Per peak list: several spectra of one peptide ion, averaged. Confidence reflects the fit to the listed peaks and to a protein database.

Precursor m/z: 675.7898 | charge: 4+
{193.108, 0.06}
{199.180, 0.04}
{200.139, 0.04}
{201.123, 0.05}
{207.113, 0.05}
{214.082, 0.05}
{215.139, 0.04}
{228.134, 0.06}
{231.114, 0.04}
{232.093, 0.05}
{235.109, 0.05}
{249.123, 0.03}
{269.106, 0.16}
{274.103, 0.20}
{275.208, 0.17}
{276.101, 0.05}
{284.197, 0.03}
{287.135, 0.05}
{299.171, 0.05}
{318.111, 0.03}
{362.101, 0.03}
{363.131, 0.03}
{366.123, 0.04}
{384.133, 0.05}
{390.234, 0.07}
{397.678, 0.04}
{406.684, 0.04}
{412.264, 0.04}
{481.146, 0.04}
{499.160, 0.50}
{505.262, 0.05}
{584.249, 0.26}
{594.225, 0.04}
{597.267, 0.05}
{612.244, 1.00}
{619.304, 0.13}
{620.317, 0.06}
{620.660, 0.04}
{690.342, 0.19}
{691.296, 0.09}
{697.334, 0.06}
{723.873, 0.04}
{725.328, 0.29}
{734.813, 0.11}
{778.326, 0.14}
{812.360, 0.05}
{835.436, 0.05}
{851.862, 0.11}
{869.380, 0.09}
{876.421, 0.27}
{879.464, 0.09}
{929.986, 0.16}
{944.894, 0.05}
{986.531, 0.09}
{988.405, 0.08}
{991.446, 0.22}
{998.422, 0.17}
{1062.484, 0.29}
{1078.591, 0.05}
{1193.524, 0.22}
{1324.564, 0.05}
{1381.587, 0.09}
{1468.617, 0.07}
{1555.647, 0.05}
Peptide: HMDDIISGEFSSGMMADWANDDKK 99%
Modifications: none | Molecular formula: C113H170N30O41S3 | Calculated monoisotopic mass: 2699.1302 Da | From protein: Ketol-acid reductoisomerase (NADP(+)) (ilvC, P05793)
Annotated peaks:
mz,ion
201.123,internal IS
207.113,internal FS-CO
214.082,internal SSG-H2O
232.093,internal SSG
235.109,internal FS
269.106,b2
274.103,internal SGE
275.208,y2
276.101,internal SGM
318.111,internal MAD
362.101,internal MDD
363.131,internal SSGM
366.123,b3-H2O
384.133,b3
390.234,y3
397.678,b7-H2O²⁺
406.684,b7²⁺
481.146,b4-H2O
499.160,b4
505.262,y4
584.249,a5
597.267,y10²⁺
612.244,b5
619.304,y5
620.317,y5 isotope
690.342,y6
691.296,y12²⁺
697.334,a6
725.328,b6
734.813,y13²⁺
778.326,y14²⁺
812.360,b7
851.862,y15²⁺
869.380,b8
876.421,y7
944.894,y17²⁺
988.405,y18²⁺
991.446,y8
998.422,b9
1062.484,y9
1193.524,y10
1324.564,y11
1381.587,y12
1468.617,y13
1555.647,y14

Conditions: The specimen is from Escherichia coli. The peptide ions were fragmented by HCD.